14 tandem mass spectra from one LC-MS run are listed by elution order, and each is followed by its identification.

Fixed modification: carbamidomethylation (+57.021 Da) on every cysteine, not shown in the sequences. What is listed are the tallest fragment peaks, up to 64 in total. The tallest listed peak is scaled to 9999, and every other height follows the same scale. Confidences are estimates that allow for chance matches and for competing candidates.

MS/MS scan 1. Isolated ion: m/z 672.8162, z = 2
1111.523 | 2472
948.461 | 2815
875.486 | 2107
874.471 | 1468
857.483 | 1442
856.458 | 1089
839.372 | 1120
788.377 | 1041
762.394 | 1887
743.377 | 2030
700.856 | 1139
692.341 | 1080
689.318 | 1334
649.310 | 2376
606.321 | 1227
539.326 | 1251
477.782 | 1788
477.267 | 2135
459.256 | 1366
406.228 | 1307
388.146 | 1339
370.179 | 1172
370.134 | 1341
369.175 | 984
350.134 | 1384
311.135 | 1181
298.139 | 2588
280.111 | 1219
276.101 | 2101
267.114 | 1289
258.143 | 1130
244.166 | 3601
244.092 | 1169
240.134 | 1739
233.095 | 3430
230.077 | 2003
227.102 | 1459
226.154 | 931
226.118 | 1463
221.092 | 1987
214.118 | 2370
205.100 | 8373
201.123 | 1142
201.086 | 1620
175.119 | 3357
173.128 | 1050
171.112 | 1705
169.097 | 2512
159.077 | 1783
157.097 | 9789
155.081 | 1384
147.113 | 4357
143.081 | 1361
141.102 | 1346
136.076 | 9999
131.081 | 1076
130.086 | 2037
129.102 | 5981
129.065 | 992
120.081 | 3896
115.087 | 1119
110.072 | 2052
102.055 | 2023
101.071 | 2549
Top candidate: IGSFTM(+15.99)AAMGQSK 85%
Mass error: -2.6 ppm | Matched intensity: 18% | Bond coverage: 5 of 12 | Protein match: magnesium chelatase (PANT1444_LOCUS16355, A0A6T7T859) | Protein positions: 162-174
Assigned peaks: 101.07 -> imm Q, 120.08 -> imm F, 129.10 -> y1-18, 130.09 -> y1-17, 147.11 -> y1, 171.11 -> b2, 240.13 -> b3-18, 258.14 -> b3, 692.34 -> y7, 839.37 -> y8
Probably co-isolated: TMYGELGDASATK, 2+, precursor 672.31. Ions: 233.10 -> b2, 406.23 -> y4, 477.27 -> y5, 649.31 -> y7, 762.39 -> y8, 948.46 -> y10, 1111.52 -> y11

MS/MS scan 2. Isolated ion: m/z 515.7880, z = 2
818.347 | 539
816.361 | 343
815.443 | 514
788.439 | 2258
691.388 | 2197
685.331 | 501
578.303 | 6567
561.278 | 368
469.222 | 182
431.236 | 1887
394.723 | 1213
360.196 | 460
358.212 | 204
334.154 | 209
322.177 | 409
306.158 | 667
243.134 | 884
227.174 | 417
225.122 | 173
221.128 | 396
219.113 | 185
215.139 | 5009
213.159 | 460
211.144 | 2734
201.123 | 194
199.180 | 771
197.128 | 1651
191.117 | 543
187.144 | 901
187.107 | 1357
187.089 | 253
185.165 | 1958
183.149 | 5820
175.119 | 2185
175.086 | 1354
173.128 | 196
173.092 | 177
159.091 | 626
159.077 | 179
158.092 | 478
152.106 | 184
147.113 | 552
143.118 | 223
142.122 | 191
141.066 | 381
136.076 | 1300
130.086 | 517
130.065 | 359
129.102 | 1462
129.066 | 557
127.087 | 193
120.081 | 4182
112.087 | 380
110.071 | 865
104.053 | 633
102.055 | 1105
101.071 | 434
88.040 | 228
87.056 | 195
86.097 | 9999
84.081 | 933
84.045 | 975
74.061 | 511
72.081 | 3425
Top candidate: ELPLFANAR 99%
Mass error: +0.7 ppm | Matched intensity: 65% | Bond coverage: 6 of 8 | Protein match: CbbX (cbbX, G9FI56) | Protein positions: 235-243
Assigned peaks: 84.05 -> imm E-18, 86.10 -> imm L/I, 87.06 -> imm N, 102.06 -> a1, 112.09 -> imm R-17, 120.08 -> imm F, 158.09 -> y1-17, 175.12 -> y1, 183.15 -> internal LP-28, 191.12 -> internal FA-28, 211.14 -> internal LP, 215.14 -> a2, 219.11 -> internal FA, 225.12 -> b2-18, 243.13 -> b2, 322.18 -> b3-18, 358.21 -> internal PLF, 360.20 -> y3, 394.72 -> y7^2, 431.24 -> y4, 561.28 -> y5-17, 578.30 -> y5, 691.39 -> y6, 788.44 -> y7

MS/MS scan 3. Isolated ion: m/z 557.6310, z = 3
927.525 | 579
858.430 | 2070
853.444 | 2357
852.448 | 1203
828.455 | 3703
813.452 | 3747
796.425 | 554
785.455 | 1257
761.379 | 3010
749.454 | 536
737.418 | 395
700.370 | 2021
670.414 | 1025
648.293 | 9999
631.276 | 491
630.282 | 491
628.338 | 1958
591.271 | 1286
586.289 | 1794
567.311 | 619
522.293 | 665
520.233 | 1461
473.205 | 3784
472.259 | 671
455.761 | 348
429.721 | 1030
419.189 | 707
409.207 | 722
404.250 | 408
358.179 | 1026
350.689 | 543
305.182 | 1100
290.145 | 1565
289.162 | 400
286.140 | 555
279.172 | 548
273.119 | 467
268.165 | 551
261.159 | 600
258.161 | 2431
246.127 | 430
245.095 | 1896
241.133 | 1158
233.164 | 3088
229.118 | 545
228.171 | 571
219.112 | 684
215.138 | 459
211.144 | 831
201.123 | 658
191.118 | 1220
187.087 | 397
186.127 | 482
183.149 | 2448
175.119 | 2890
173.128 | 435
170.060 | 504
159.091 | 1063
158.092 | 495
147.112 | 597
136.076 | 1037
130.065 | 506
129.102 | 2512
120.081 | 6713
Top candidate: KVPM(+15.99)IDLPLGATEDR 99%
Mass error: +0.2 ppm | Matched intensity: 49% | Bond coverage: 11 of 14 | Protein match: Mg-protoporphyrin IX chelatase (chlI, G9FIB3) | Protein positions: 106-120
Assigned peaks: 158.09 -> y1-17, 175.12 -> y1, 211.14 -> b2-17, 228.17 -> b2, 268.17 -> internal PLG, 273.12 -> y2-17, 290.15 -> y2, 350.69 -> b6^2, 358.18 -> internal PM(+15.99)I, 419.19 -> y3, 429.72 -> y8^2, 455.76 -> b8^2, 472.26 -> b4, 473.21 -> internal PM(+15.99)ID, 520.23 -> y4, 586.29 -> internal PM(+15.99)IDL, 591.27 -> y5, 630.28 -> y6-18, 631.28 -> y6-17, 648.29 -> y6, 700.37 -> b6, 749.45 -> b7-64, 761.38 -> y7, 785.46 -> a7, 796.43 -> b7-17, 813.45 -> b7, 858.43 -> y8

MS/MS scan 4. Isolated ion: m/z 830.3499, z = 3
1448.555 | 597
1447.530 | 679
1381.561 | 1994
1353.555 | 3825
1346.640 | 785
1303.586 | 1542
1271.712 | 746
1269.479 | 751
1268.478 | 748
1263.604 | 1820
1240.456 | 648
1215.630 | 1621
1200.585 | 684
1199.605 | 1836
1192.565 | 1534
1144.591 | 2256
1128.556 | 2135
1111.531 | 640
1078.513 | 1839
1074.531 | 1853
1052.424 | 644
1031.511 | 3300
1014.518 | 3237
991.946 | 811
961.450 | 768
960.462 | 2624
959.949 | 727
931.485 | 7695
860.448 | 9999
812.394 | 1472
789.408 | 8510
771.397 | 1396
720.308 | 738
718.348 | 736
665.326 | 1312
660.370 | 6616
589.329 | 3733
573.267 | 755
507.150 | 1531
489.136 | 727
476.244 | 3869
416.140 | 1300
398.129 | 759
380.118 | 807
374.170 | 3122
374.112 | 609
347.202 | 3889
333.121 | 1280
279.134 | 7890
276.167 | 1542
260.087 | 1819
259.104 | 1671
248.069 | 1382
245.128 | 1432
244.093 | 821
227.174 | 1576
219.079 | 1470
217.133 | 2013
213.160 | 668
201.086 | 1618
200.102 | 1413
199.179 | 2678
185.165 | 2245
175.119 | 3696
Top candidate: GDSCSPFEAQM(+15.99)ANM(+15.99)AAEALEATR 99%
Mass error: -1.0 ppm | Matched intensity: 61% | Bond coverage: 14 of 22
Assigned peaks: 175.12 -> y1, 200.10 -> internal AQ, 201.09 -> internal EA, 217.13 -> internal PF-28, 219.08 -> internal M(+15.99)A, 245.13 -> internal PF, 248.07 -> internal SC, 260.09 -> b3, 276.17 -> y2, 333.12 -> internal M(+15.99)AN, 347.20 -> y3, 374.17 -> internal PFE, 476.24 -> y4, 489.14 -> b5-18, 507.15 -> b5, 573.27 -> internal PFEAQ, 589.33 -> y5, 660.37 -> y6, 771.40 -> y7-18, 789.41 -> y7, 860.45 -> y8, 931.49 -> y9, 959.95 -> y18-64^2, 991.95 -> y18^2, 1014.52 -> y10-64, 1078.51 -> y10, 1192.57 -> y11, 1199.61 -> y12-64, 1263.60 -> y12, 1346.64 -> y13-64

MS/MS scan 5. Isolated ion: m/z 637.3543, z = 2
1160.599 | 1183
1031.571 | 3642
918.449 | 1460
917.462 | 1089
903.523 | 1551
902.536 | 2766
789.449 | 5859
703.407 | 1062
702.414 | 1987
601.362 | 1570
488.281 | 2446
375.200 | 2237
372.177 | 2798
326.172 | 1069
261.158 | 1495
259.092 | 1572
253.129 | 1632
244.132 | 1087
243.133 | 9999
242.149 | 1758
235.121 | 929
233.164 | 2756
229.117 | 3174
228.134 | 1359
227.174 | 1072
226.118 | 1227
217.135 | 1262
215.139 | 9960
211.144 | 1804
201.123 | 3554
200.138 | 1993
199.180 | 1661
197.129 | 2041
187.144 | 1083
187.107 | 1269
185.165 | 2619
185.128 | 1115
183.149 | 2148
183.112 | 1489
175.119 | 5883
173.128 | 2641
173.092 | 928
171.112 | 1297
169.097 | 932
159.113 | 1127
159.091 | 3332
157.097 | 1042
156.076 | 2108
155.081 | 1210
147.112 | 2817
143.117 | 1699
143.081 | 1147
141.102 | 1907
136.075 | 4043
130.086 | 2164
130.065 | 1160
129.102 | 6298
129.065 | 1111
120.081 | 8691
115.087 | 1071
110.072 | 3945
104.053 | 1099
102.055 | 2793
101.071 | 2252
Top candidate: IEELSTLLAER 99%
Mass error: +1.2 ppm | Matched intensity: 35% | Bond coverage: 9 of 10 | Protein match: Uncharacterized protein (PANT1444_LOCUS17353, A0A7S0HWH5) | Protein positions: 131-141
Assigned peaks: 102.06 -> imm E, 175.12 -> y1, 215.14 -> a2, 243.13 -> b2, 372.18 -> b3, 375.20 -> y3, 488.28 -> y4, 601.36 -> y5, 702.41 -> y6, 789.45 -> y7, 902.54 -> y8, 1031.57 -> y9, 1160.60 -> y10

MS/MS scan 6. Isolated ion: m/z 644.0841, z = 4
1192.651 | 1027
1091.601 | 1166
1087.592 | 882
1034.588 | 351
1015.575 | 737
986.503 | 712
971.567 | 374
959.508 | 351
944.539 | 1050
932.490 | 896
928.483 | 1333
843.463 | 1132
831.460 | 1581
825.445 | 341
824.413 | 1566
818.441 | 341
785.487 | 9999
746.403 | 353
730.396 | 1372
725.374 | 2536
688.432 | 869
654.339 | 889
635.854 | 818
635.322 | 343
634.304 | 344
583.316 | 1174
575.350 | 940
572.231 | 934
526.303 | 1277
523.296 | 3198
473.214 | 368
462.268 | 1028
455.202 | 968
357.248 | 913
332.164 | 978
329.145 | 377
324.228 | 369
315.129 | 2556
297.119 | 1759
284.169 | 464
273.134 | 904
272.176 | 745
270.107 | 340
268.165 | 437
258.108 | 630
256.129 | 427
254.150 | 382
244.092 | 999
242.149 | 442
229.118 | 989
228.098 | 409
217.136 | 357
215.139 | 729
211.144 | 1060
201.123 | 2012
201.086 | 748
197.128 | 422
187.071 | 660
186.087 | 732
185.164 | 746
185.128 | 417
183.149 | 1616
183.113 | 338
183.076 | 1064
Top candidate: AGDADAAALANAQQLTGPIVAMPAAHK 90%
Mass error: +0.2 ppm | Matched intensity: 29% | Bond coverage: 10 of 26 | Protein match: 60S ribosomal protein L13 (PANT1444_LOCUS20532, A0A7S0I4P0) | Protein positions: 150-176
Assigned peaks: 244.09 -> b3, 256.13 -> internal TGP, 258.11 -> internal ADA, 268.17 -> internal GPI, 284.17 -> y2, 297.12 -> b4-18, 315.13 -> b4, 329.15 -> internal ADAA, 523.30 -> y5, 572.23 -> b7, 583.32 -> y24^4, 654.34 -> y6, 725.37 -> y7, 1034.59 -> y10, 1091.60 -> y11, 1192.65 -> y12

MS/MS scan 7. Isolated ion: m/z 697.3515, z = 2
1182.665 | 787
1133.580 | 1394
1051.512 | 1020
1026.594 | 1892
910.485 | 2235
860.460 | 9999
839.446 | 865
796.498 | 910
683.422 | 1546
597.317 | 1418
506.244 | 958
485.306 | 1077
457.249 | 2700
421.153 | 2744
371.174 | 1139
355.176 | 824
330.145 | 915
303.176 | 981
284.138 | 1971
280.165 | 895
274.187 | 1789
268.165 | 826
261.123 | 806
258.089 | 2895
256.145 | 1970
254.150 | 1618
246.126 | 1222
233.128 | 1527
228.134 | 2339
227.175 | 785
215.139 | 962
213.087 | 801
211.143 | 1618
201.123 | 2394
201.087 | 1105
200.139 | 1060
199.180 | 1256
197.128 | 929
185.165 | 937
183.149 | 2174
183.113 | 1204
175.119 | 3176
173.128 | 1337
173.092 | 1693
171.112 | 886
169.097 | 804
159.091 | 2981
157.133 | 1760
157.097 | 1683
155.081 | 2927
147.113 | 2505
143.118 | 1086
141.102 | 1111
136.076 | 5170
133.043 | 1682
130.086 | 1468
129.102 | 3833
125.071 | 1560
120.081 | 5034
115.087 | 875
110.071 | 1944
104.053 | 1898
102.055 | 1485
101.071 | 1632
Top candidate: YPCIPLAFEAGR 90%
Mass error: +1.7 ppm | Matched intensity: 31% | Bond coverage: 5 of 11 | Protein match: 1-deoxy-D-xylulose 5-phosphate reductoisomerase, apicoplastic (PANT1444_LOCUS19173, A0A7S0I114) | Protein positions: 519-530
Assigned peaks: 102.06 -> imm E, 120.08 -> imm F, 133.04 -> imm C(cam), 136.08 -> imm Y, 175.12 -> y1, 233.13 -> a2, 261.12 -> b2, 303.18 -> y3, 371.17 -> internal PCI, 421.15 -> b3, 860.46 -> y8, 1133.58 -> y10

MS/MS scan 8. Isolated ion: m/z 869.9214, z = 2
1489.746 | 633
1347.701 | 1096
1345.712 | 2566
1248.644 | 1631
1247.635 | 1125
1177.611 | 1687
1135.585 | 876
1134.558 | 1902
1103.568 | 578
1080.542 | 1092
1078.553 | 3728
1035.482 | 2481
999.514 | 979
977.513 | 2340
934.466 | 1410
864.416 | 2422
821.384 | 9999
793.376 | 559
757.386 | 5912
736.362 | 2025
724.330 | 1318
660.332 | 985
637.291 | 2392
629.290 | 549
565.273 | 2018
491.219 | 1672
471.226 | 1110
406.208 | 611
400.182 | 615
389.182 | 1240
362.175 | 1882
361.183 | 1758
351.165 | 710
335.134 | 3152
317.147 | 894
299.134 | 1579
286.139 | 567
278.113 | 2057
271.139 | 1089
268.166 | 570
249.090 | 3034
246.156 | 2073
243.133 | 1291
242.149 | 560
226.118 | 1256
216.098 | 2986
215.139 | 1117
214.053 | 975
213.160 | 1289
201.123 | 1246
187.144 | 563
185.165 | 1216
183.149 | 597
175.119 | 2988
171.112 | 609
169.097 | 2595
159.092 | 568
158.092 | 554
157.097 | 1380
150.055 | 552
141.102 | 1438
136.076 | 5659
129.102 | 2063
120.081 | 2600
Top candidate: YNGVEIELPPFEM(+15.99)GK 90%
Mass error: -0.1 ppm | Matched intensity: 36% | Bond coverage: 6 of 14 | Protein match: Elongation factor 1-gamma (PANT1444_LOCUS3421, A0A7S0E794) | Protein positions: 21-35
Assigned peaks: 120.08 -> imm F, 129.10 -> y1-18, 136.08 -> imm Y, 271.14 -> internal NGV, 278.11 -> b2, 286.14 -> internal GVE, 335.13 -> b3, 351.17 -> y3, 400.18 -> internal NGVE, 471.23 -> internal PPFE, 660.33 -> y6-64, 724.33 -> y6, 757.39 -> y7-64, 821.38 -> y7, 934.47 -> y8, 999.51 -> y9-64
Probably co-isolated: TM(+15.99)LEIVNQLDGFDAR, 2+, precursor 869.43. Ions: 175.12 -> y1, 246.16 -> y2, 249.09 -> b2, 361.18 -> y3, 362.18 -> b3, 491.22 -> b4, 565.27 -> y5, 793.38 -> y7, 1035.48 -> y9, 1247.64 -> y11

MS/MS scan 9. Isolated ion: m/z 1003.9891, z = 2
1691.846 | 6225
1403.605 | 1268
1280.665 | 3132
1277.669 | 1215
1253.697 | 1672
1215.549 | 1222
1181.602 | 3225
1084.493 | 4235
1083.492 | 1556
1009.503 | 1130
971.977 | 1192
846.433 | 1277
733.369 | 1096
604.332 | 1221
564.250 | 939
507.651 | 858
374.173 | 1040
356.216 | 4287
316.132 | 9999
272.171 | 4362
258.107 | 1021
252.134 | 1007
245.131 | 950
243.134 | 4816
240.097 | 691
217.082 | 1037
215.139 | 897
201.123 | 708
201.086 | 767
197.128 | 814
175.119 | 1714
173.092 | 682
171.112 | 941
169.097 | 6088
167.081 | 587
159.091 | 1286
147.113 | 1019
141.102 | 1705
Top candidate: PAM(+15.99)PANEVTAYLEASGLEK 90%
Mass error: -1.5 ppm | Matched intensity: 59% | Bond coverage: 8 of 18 | Protein match: Tryptophan synthase beta chain-like PALP domain-containing protein (PANT1444_LOCUS11588, A0A7S0EPT2) | Protein positions: 2-20
Assigned peaks: 141.10 -> a2, 147.11 -> y1, 169.10 -> b2, 171.11 -> internal GL, 173.09 -> internal TA, 201.09 -> internal EA, 201.12 -> internal VT, 215.14 -> internal LE-28, 243.13 -> internal LE, 252.13 -> b3-64, 316.13 -> b3, 604.33 -> y6, 733.37 -> y7, 846.43 -> y16^2, 1009.50 -> y9, 1181.60 -> y11, 1280.67 -> y12, 1691.85 -> y16

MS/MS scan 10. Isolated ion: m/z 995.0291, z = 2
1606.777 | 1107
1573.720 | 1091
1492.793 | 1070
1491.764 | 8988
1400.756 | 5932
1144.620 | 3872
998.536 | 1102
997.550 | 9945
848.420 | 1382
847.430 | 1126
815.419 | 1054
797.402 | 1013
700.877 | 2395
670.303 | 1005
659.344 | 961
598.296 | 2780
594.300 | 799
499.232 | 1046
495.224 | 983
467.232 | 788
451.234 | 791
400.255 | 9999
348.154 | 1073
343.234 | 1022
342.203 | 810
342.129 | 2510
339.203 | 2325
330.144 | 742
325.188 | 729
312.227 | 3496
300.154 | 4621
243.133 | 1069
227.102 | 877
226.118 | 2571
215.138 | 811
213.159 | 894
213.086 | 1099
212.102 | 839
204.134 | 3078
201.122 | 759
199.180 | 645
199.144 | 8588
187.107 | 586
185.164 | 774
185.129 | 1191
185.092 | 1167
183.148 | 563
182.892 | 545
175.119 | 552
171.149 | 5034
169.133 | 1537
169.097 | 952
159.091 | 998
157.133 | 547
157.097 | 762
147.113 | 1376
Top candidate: VVIADPSYFPQLCVPVGK 99%
Mass error: -0.2 ppm | Matched intensity: 69% | Bond coverage: 9 of 17 | Protein match: Rab GDP dissociation inhibitor (PANT1444_LOCUS17475, A0A7S0HWU8) | Protein positions: 310-327
Assigned peaks: 147.11 -> y1, 157.10 -> internal VG, 157.13 -> internal IA-28, 171.15 -> a2, 185.09 -> internal PS, 185.13 -> internal IA, 185.16 -> internal VI-28, 187.11 -> y2-17, 199.14 -> b2, 204.13 -> y2, 213.09 -> internal DP, 213.16 -> internal VI, 226.12 -> internal PQ, 300.15 -> internal IAD, 312.23 -> b3, 330.14 -> internal PSY-18, 339.20 -> internal PQL, 348.15 -> internal PSY, 400.26 -> y4, 495.22 -> internal PSYF, 499.23 -> internal PQLC, 598.30 -> internal PQLCV, 997.55 -> y9, 1144.62 -> y10, 1491.76 -> y13, 1606.78 -> y14

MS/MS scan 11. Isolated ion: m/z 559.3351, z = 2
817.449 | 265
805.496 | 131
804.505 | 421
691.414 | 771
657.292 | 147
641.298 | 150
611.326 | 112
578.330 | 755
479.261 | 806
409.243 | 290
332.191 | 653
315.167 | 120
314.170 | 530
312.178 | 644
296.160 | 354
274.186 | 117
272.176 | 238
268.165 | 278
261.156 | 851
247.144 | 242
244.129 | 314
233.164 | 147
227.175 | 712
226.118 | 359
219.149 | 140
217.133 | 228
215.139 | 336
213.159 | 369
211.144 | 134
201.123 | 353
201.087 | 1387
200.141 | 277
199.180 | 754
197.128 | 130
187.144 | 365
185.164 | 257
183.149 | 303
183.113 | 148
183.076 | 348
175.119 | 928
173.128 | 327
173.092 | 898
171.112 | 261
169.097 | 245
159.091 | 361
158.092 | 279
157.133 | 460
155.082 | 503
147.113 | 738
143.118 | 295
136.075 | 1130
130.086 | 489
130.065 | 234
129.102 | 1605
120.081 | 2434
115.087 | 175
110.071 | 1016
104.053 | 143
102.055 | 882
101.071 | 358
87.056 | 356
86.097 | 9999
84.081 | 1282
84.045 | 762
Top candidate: EAILLVFANK 99%
Mass error: +1.2 ppm | Matched intensity: 72% | Bond coverage: 8 of 9
Assigned peaks: 84.05 -> imm E-18, 84.08 -> imm K-17, 86.10 -> imm L/I, 87.06 -> imm N, 102.06 -> a1, 120.08 -> imm F, 129.10 -> y1-18, 130.09 -> y1-17, 147.11 -> y1, 173.09 -> a2, 183.08 -> b2-18, 185.16 -> internal LV-28, 199.18 -> internal IL-28, 201.09 -> b2, 213.16 -> internal LV, 219.15 -> internal VF-28, 227.18 -> internal IL, 244.13 -> y2-17, 247.14 -> internal VF, 261.16 -> y2, 296.16 -> b3-18, 314.17 -> b3, 315.17 -> y3-17, 332.19 -> y3, 409.24 -> b4-18, 479.26 -> y4, 578.33 -> y5, 691.41 -> y6, 804.51 -> y7

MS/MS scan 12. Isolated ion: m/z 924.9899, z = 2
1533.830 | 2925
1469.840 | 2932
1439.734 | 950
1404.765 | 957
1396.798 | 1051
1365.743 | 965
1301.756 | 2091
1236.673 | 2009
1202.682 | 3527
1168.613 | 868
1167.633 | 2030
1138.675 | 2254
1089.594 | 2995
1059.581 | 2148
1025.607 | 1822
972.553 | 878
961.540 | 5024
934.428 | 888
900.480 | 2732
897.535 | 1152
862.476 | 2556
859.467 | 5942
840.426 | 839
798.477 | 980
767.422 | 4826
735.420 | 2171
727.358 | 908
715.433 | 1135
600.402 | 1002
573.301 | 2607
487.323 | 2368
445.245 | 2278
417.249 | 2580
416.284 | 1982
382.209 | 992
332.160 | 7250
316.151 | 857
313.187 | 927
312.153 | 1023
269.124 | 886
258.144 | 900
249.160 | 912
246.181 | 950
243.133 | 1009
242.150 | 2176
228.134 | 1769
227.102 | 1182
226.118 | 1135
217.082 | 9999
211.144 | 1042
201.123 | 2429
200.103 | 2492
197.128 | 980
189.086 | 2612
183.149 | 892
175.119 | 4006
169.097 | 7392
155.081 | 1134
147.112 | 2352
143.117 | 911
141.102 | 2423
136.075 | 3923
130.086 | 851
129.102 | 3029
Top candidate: SEVPAYLQVM(+15.99)DIAGLVK 99%
Mass error: -2.7 ppm | Matched intensity: 54% | Bond coverage: 13 of 16 | Protein match: Obg-like ATPase 1 (PANT1444_LOCUS9628, A0A7S0HH91) | Protein positions: 81-97
Assigned peaks: 129.10 -> y1-18, 130.09 -> y1-17, 136.08 -> imm Y, 147.11 -> y1, 189.09 -> a2, 217.08 -> b2, 242.15 -> internal IAG, 246.18 -> y2, 316.15 -> b3, 332.16 -> internal PAY, 416.28 -> y4, 445.25 -> internal PAYL, 487.32 -> y5, 573.30 -> internal PAYLQ, 600.40 -> y6, 715.43 -> y7, 735.42 -> y14-64^2, 767.42 -> y14^2, 862.48 -> y8, 897.54 -> y9-64, 961.54 -> y9, 1089.59 -> y10, 1138.68 -> y11-64, 1202.68 -> y11, 1365.74 -> y12, 1469.84 -> y14-64, 1533.83 -> y14

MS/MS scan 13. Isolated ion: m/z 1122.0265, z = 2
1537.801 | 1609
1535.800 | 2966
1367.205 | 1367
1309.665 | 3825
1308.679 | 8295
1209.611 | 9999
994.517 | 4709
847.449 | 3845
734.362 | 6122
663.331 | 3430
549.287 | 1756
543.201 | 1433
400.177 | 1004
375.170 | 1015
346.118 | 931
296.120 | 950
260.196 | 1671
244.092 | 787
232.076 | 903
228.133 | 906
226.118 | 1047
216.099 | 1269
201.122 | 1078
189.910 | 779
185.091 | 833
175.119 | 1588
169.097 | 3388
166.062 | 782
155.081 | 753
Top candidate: ETTNDM(+15.99)NIVSQFLANSSDLK 90%
Mass error: -1.7 ppm | Matched intensity: 69% | Bond coverage: 9 of 19 | Protein match: ATP synthase CF1 delta subunit (atpD, G9FIC3) | Protein positions: 28-47
Assigned peaks: 216.10 -> internal TN, 228.13 -> internal NI, 260.20 -> y2, 375.17 -> internal M(+15.99)NI, 543.20 -> b5-18, 549.29 -> y5, 663.33 -> y6, 734.36 -> y7, 847.45 -> y8, 994.52 -> y9, 1209.61 -> y11, 1308.68 -> y12, 1535.80 -> y14

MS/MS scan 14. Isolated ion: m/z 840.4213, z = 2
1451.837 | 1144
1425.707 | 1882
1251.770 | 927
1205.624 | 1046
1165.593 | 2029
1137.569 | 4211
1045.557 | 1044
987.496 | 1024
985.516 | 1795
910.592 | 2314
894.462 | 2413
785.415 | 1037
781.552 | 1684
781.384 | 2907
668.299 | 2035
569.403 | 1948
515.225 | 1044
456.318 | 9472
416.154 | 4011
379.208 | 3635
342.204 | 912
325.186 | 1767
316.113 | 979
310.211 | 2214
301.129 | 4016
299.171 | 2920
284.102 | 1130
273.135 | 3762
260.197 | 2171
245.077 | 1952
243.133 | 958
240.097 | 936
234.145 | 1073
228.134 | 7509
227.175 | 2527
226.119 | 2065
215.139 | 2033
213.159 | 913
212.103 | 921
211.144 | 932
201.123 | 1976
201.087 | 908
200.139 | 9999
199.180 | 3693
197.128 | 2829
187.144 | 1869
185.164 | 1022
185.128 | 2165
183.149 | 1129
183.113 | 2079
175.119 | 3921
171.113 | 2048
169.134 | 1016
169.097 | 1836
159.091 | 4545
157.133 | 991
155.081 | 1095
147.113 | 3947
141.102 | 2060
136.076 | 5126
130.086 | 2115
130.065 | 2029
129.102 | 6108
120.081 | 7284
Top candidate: NWDVLNETITM(+15.99)LSK 90%
Mass error: +2.6 ppm | Matched intensity: 20% | Bond coverage: 5 of 13 | Protein match: PCI domain-containing protein (PANT1444_LOCUS13796, A0A7S0EX62) | Protein positions: 104-117
Assigned peaks: 129.10 -> y1-18, 130.09 -> y1-17, 147.11 -> y1, 159.09 -> imm W, 234.15 -> y2, 273.14 -> a2, 284.10 -> b2-17, 301.13 -> b2, 416.15 -> b3, 515.23 -> b4

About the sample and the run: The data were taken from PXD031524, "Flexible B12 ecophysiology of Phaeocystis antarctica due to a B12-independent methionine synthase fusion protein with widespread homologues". Organism: Phaeocystis antarctica. Protein digestion was performed with trypsin. Mass spectrometer used: Q Exactive.